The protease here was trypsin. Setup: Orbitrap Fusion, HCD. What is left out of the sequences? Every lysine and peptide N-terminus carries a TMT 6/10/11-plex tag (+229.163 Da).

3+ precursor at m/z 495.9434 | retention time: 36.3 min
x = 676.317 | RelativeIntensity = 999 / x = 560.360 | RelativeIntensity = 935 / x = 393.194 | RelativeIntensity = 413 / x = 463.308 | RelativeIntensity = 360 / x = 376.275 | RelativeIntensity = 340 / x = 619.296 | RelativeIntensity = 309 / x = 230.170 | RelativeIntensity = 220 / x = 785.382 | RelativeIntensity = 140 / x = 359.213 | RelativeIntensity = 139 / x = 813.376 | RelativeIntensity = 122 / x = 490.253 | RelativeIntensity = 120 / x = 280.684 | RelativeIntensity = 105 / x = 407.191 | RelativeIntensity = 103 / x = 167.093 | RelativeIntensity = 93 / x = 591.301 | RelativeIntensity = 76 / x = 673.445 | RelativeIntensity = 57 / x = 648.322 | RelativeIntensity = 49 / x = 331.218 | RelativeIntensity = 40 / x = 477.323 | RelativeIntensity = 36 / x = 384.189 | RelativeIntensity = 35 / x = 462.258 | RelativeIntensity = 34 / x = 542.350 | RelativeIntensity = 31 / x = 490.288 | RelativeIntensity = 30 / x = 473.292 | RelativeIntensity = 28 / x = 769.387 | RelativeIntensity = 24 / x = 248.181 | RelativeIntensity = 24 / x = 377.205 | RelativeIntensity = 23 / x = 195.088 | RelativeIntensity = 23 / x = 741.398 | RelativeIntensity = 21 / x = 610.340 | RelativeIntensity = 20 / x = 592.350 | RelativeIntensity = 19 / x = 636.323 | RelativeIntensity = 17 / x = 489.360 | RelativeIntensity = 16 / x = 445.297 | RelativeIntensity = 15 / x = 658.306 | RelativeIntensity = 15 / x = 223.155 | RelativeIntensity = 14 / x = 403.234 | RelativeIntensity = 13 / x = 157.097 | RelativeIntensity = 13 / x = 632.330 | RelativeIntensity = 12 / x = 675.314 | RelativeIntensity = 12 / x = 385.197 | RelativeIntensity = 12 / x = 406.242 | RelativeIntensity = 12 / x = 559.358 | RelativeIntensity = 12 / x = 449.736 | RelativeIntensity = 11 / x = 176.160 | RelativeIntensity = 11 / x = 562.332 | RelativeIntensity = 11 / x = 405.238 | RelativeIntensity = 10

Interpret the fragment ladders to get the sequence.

The precursor m/z of 495.9434 at charge 3+ translates to a neutral mass of 1484.808 Da.

y series from the C-terminal end, starting value H2O + H+ (19.018):
y1 376.275: +357.257 = K(+229.16)
y2 463.308: +87.033 = S
y3 560.360: +97.052 = P
y4 673.445: +113.085 = L/I
Delta mass, final y ion to intact peptide (MH+): 812.37 = a gap of unknown composition

b series, read from the N-terminus, starting from a proton (1.007):
b1 359.213: +358.206 = E with the terminal +229.16
b2 490.253: +131.040 = M
b3 619.296: +129.043 = E
b4 676.317: +57.021 = G
b5 813.376: +137.059 = H

The peptide matched here is EMEGHLPSK; its mass is calculated as 1484.806 Da. The masses do not tell L from I, so that choice is not read from the ladders.

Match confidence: 99%
Labelled peaks:
167.093 → internal GH-CO
195.088 → internal GH
223.155 → y(2)-H2O++
230.170 → tag ion
280.684 → y(3)++
331.218 → a(1)
359.213 → b(1)
376.275 → y(1)
407.191 → b(5)++
445.297 → y(2)-H2O
462.258 → a(2)
463.308 → y(2)
490.253 → b(2)
542.350 → y(3)-H2O
560.360 → y(3)
591.301 → a(3)
619.296 → b(3)
648.322 → a(4)
658.306 → b(4)-H2O
673.445 → y(4)
676.317 → b(4)
785.382 → a(5)
813.376 → b(5)